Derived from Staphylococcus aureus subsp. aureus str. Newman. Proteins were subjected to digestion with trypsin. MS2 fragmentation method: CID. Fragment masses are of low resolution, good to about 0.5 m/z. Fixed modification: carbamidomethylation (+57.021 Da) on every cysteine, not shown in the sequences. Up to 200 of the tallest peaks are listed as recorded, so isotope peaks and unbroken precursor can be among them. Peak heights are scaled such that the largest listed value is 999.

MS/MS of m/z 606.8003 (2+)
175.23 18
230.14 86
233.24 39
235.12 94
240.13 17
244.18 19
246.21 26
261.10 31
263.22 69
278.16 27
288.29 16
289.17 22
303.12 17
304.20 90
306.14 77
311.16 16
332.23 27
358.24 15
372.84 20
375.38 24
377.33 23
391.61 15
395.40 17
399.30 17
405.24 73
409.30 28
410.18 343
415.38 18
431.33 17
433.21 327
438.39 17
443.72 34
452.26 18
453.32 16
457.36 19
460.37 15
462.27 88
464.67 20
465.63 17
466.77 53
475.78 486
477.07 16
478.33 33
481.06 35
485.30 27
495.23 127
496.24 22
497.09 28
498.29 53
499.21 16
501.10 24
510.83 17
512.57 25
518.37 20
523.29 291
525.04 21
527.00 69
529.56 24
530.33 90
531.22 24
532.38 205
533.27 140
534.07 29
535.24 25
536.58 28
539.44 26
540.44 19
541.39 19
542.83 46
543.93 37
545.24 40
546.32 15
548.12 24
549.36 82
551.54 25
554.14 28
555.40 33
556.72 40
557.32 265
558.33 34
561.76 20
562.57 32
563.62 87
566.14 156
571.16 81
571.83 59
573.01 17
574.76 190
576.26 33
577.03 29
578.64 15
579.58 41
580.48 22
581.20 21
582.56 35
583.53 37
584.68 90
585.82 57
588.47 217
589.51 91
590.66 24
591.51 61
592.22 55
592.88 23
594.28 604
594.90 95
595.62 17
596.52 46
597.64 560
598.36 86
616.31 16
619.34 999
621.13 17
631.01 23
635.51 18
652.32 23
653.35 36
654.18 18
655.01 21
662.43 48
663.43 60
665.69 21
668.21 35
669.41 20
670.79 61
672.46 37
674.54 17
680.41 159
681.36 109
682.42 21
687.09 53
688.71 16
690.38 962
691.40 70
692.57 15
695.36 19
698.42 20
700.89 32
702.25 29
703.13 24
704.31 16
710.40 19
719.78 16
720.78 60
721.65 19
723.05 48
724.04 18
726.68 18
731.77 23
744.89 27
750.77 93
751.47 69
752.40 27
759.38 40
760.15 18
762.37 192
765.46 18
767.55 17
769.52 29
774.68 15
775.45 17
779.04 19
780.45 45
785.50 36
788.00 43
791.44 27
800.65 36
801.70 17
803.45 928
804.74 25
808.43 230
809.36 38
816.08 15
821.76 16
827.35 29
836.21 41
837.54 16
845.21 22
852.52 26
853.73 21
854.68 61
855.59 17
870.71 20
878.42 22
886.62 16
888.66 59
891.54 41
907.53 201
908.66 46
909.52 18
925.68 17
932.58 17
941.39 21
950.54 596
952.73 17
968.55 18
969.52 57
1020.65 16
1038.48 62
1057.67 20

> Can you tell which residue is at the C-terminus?
Arginine [R].

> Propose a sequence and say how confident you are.
VYM(ox)IASVEER - secure

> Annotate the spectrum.
235.12	a2+
263.22	b2+
304.20	y2+
410.18	b3+
433.21	y3+
475.78	y8++
495.23	a4+
523.29	b4+
532.38	y4+
557.32	y9++
594.28	b5+
597.64	precursor-H2O++
619.34	y5+
681.36	b6+
682.42	b6+ isotope
690.38	y6+
691.40	y6+ isotope
762.37	b7-H2O+
780.45	b7+
803.45	y7+
950.54	y8+
1038.48	b9+

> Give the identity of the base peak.
m/z 619.34 corresponds to y5+, i.e. the last 5 residues (SVEER), charge 1+.

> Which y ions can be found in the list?
y2, y3, y4, y5, y6, y7, y8 and y9.

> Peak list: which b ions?
b2, b3, b4, b5, b6, b7 and b9.